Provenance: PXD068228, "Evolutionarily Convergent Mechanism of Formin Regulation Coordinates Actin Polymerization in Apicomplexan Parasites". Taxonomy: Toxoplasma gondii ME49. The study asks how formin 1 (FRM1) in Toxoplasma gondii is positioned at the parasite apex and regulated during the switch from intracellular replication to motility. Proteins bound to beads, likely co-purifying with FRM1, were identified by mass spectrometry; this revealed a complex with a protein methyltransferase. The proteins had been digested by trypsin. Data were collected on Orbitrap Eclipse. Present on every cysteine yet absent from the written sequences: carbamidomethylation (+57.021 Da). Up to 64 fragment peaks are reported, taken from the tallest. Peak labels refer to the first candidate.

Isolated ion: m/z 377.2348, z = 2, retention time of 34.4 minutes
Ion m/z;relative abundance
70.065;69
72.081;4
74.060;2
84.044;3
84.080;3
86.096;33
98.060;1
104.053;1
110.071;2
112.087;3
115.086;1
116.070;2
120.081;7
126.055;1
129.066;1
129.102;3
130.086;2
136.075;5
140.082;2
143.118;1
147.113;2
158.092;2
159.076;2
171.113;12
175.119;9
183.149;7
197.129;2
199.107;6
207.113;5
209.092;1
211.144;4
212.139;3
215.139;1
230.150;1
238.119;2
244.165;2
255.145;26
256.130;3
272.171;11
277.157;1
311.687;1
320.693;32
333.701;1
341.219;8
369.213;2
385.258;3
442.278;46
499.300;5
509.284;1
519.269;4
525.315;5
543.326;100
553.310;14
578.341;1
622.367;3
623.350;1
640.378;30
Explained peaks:
175.119 → y1
272.171 → y2
385.258 → y3
442.278 → y4
543.326 → y5
640.378 → y6
320.693 → y6^2
211.144 → b2
369.213 → b4
158.092 → y1-NH3
255.145 → y2-NH3
525.315 → y5-H2O
622.367 → y6-H2O
623.350 → y6-NH3
311.687 → y6-H2O^2
183.149 → a2
341.219 → a4
143.118 → int(GL-CO)
159.076 → int(TG)
171.113 → int(GL)
199.107 → int(PT)
238.119 → int(PTG-H2O)
256.130 → int(PTG)
70.065 → imm(P)
74.060 → imm(T)
86.096 → imm(L/I)
112.087 → imm(R-NH3)
Best candidate: LPTGLPR
Match confidence: 0.99
Modifications: none; Molecular formula: C34H60N10O9; Calculated mass: 752.4545 Da; Precursor mass error: +0.8 ppm; Intensity explained: 83%; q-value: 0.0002; Precursor neutral mass: 752.455 Da; Residues whose order the peaks leave open: none